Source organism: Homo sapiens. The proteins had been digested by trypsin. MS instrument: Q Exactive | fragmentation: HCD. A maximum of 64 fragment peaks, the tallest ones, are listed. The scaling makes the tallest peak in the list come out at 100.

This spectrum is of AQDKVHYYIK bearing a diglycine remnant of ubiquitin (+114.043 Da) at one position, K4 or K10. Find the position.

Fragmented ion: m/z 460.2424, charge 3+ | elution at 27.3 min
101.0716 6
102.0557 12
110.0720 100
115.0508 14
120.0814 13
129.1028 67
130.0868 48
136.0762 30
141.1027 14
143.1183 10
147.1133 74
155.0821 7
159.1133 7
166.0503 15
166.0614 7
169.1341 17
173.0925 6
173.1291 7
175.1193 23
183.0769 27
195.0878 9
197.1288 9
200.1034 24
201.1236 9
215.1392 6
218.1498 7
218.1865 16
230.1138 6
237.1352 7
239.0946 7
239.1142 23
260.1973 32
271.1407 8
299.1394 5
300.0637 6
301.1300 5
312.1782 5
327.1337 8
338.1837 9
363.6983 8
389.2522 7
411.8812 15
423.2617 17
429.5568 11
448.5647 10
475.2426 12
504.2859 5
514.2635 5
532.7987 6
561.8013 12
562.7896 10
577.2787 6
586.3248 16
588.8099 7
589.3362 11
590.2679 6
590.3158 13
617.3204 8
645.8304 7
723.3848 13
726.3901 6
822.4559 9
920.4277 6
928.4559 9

Assigned site K4: AQDK[+114.0429]VHYYIK. On the basis of y1 at 147.1133, y2 at 260.1973 and y3 at 423.2617, the site that fits is K4, not K10.

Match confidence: very strong, 99%
Peaks accounted for:
y1: 147.1133
y2: 260.1973
y3: 423.2617
y4: 586.3248
y5: 723.3848
y6: 822.4559
y7++: 532.7987
y8++: 590.3158
b2: 200.1034
y1-H2O: 129.1028
y1-NH3: 130.0868
y9-NH3++: 645.8304
b2-NH3: 183.0769
VH internal: 237.1352
YY-CO internal: 299.1394
HY internal: 301.1300
YY internal: 327.1337
HYYI internal: 577.2787
Imm-Q: 101.0716
Imm-H: 110.0720
Imm-Y: 136.0762